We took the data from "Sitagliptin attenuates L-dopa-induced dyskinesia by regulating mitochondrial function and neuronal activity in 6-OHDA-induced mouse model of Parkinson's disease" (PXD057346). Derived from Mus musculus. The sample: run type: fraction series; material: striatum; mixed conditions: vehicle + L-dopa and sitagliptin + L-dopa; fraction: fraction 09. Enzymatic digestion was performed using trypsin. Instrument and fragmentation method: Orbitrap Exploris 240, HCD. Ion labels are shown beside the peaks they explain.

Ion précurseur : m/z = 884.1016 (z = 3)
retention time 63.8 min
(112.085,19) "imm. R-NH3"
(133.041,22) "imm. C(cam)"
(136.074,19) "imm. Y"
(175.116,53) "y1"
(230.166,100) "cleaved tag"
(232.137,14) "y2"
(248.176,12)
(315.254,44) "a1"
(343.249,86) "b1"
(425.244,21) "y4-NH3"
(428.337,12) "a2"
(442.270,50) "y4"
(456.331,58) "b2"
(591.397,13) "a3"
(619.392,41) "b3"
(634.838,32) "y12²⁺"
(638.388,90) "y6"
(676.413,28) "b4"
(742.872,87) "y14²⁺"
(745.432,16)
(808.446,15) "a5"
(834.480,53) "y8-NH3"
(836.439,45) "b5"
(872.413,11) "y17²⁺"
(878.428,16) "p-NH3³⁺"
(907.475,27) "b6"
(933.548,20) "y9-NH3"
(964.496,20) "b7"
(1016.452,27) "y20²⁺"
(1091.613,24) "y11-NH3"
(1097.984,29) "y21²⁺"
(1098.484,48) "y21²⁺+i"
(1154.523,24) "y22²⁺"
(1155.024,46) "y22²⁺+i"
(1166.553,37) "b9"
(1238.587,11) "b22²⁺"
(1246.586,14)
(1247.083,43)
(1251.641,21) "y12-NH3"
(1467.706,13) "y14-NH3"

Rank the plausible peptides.
(tmt)-LLYGC(cam)AGSDSEC(cam)SAVGRPVPLGR
Estimated confidence: almost certain, 99%
Close rivals: none

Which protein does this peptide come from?
Dapper homolog 3 (Dact3, Q0PHV7), residues 489 to 511.

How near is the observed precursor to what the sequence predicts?
Error -14.2 ppm vs. calculated m/z 884.1141.

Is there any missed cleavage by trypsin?
None were missed.

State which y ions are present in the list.
y1, y2, y4, y6, y12, y14, y17, y20, y21 and y22.